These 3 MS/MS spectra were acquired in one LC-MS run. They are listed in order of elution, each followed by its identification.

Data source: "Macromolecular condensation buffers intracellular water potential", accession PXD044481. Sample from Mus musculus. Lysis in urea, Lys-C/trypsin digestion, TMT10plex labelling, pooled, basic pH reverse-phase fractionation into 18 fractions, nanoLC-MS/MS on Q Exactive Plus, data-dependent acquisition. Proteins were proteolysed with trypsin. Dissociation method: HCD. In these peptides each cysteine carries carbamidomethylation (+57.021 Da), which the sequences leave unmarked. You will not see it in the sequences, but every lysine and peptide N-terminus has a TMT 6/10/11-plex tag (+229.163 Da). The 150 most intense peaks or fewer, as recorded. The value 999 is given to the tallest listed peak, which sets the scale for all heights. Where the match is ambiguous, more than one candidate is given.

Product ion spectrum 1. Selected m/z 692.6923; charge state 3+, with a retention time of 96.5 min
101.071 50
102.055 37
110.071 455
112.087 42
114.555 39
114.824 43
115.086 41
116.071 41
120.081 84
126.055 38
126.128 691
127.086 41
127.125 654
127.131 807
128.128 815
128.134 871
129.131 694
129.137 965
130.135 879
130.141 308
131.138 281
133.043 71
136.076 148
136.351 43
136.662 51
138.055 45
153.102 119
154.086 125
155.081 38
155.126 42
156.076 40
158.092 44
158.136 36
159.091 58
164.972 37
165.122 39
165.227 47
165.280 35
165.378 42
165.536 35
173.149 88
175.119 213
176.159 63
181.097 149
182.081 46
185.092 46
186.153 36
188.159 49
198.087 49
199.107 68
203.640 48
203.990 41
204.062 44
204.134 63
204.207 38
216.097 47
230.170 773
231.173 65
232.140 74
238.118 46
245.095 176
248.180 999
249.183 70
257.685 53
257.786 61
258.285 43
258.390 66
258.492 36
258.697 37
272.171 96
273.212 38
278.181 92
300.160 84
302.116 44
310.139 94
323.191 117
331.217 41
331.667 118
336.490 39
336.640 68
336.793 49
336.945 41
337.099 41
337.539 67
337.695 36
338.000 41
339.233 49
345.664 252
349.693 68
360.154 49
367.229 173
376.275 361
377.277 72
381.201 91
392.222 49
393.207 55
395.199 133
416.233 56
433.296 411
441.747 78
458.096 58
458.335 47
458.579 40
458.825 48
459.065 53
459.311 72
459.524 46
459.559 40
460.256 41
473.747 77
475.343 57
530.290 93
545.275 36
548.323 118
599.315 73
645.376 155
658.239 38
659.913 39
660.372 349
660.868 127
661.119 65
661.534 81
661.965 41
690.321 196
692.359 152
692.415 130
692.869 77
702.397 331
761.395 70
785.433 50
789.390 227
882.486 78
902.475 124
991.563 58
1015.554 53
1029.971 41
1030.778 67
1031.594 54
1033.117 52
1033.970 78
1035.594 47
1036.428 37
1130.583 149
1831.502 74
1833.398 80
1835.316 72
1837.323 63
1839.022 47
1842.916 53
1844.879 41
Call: HYCVILDPM[Oxidation]GPDGK
Estimated probability: 99%
Mods: oxidation on M9; Calculated monoisotopic mass: 2075.0586 Da; Protein match: Major vault protein (Mvp, Q9EQK5); Neutral mass: 2075.055 Da
Assigned peaks:
y1	376.28
y2	433.30
y3	548.32
y4	645.38
y4^2	323.19
y5	702.40
y7^2	473.75
b1	367.23
b2	530.29
b3	690.32
b3^2	345.66
b4	789.39
b4^2	395.20
b5	902.48
b6	1015.55
b7	1130.58
y6-64	785.43
y7-64	882.49
y7-64^2	441.75
a1	339.23
a4	761.40
int PM[Oxidation]G	302.12
immonium H	110.07
immonium C(cam)	133.04
immonium Y	136.08
cleaved tag	230.17
tag reporter	126.13
tag reporter	127.13
tag reporter	127.13
tag reporter	128.13
tag reporter	128.13
tag reporter	129.13
tag reporter	129.14
tag reporter	130.14
tag reporter	130.14
tag reporter	131.14
cleaved tag iso1	231.17
y1 iso1	377.28

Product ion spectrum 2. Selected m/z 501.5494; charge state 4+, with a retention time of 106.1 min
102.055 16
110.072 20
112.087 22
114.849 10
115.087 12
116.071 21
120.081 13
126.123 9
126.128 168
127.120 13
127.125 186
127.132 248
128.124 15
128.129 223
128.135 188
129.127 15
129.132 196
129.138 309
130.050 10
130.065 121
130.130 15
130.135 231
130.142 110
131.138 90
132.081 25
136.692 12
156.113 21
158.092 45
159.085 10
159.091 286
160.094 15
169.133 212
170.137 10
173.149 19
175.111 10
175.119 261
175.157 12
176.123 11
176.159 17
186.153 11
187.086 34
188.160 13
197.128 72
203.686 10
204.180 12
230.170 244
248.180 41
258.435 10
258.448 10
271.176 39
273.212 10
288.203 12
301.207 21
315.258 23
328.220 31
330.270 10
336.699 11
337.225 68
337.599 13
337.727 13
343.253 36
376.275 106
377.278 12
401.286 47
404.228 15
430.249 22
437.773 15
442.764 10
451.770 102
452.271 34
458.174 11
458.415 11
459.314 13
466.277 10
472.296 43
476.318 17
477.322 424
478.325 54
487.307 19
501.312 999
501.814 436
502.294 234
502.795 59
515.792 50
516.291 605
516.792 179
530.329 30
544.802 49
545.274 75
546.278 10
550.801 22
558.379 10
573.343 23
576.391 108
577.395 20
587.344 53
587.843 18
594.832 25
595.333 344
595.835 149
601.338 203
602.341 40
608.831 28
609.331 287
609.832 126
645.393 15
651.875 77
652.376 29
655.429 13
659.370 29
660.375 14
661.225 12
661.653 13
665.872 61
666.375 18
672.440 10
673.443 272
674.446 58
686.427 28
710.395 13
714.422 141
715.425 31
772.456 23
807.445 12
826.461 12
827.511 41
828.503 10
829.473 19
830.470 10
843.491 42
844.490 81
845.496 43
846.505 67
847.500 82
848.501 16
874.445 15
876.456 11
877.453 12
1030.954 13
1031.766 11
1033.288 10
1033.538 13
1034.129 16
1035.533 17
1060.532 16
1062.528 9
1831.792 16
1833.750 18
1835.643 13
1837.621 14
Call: AEDKEWIPVTK
Estimated probability: 99%
Mods: only the fixed ones; Calculated monoisotopic mass: 2002.1708 Da; Protein match: Small ribosomal subunit protein uS5 (Rps2, P25444); Neutral mass: 2002.168 Da
Assigned peaks:
y1	376.28
y2	477.32
y3	576.39
y4	673.44
y4^2	337.23
b1	301.21
b2	430.25
b3	545.27
b4^2	451.77
b5^2	516.29
b6^2	609.33
b7^2	665.87
y2-18	459.31
y3-18	558.38
y4-18	655.43
y4-18^2	328.22
b4-18^2	442.76
a1	273.21
int PV-28	169.13
int PV	197.13
int KE	487.31
immonium E	102.06
immonium W	159.09
cleaved tag	230.17
tag reporter	126.12
tag reporter	126.13
tag reporter	127.12
tag reporter	127.13
tag reporter	127.13
tag reporter	128.12
tag reporter	128.13
tag reporter	128.14
tag reporter	129.13
tag reporter	129.13
tag reporter	129.14
tag reporter	130.13
tag reporter	130.14
tag reporter	130.14
tag reporter	131.14
immonium W iso1	160.09
int PV-28 iso1	170.14
y4^2 iso1	337.73
y1 iso1	377.28
b4^2 iso1	452.27
y2 iso1	478.33
b5^2 iso1	516.79
b3 iso1	546.28
y3 iso1	577.40
b6^2 iso1	609.83
b7^2 iso1	666.38
y4 iso1	674.45

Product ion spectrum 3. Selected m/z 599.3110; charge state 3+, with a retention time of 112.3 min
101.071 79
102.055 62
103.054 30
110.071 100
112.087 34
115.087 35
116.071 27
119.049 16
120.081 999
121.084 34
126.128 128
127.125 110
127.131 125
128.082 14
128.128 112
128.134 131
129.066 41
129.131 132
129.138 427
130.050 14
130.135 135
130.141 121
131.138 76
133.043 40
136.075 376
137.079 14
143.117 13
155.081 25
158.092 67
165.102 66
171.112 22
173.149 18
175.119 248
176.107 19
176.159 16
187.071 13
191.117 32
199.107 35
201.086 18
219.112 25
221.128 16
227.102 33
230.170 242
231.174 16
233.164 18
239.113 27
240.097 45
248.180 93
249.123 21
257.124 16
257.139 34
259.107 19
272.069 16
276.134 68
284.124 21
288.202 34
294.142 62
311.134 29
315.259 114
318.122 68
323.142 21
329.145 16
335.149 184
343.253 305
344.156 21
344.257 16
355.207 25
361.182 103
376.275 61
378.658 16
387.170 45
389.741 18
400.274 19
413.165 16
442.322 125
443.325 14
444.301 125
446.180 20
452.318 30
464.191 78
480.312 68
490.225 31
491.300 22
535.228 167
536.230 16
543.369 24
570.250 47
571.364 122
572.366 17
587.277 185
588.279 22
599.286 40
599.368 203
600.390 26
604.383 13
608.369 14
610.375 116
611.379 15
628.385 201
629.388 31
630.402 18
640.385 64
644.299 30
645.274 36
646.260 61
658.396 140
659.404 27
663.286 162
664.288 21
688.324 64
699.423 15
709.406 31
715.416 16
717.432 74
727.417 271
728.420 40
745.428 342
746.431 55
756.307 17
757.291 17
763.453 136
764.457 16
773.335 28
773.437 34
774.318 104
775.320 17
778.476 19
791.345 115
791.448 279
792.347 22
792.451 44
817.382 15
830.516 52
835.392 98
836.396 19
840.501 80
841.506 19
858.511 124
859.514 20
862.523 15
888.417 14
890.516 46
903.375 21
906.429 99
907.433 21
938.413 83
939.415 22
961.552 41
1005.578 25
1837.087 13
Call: IVESSLFQQAECR
Estimated probability: 99%
Mods: only the fixed ones; Calculated monoisotopic mass: 1794.9137 Da; Protein match: Dedicator of cytokinesis protein 5 (Dock5, B2RY04); Neutral mass: 1794.911 Da
Assigned peaks:
y1	175.12
y2	335.15
y3	464.19
y4	535.23
y5	663.29
y6	791.35
y7	938.41
b1	343.25
b2	442.32
b3	571.36
b4	658.40
b5	745.43
b6	858.51
b7	1005.58
y1-17	158.09
y2-17	318.12
y3-18	446.18
y5-18	645.27
y5-17	646.26
y5-18^2	323.14
y6-18	773.34
y6-17	774.32
y6-18^2	387.17
b4-18	640.39
b5-18	727.42
b6-18	840.50
a1	315.26
a3	543.37
a4	630.40
a5	717.43
a6	830.52
int AE	201.09
int QQ	257.12
int FQ	276.13
int QAE-18	311.13
int QAE	329.15
immonium Q	101.07
immonium E	102.06
immonium R-17	112.09
immonium F	120.08
immonium C(cam)	133.04
cleaved tag	230.17
tag reporter	126.13
tag reporter	127.13
tag reporter	127.13
tag reporter	128.13
tag reporter	128.13
tag reporter	129.13
tag reporter	129.14
tag reporter	130.14
tag reporter	130.14
tag reporter	131.14
immonium F iso1	121.08
cleaved tag iso1	231.17
b1 iso1	344.26
b2 iso1	443.33
y4 iso1	536.23
b3 iso1	572.37
b4 iso1	659.40
y5 iso1	664.29
b5-18 iso1	728.42
b5 iso1	746.43
y6-17 iso1	775.32
y6 iso1	792.35
b6-18 iso1	841.51
b6 iso1	859.51
y7 iso1	939.42
Likely co-fragmented peptide: ITPSYVAFTPEGER, charge 3, m/z 599.32; its peaks: y3 361.18, b2 444.30, y4 490.23, y5 587.28, b4 628.39, y6 688.32, b5 791.45, y7 835.39, b6 890.52, y8 906.43, b7 961.55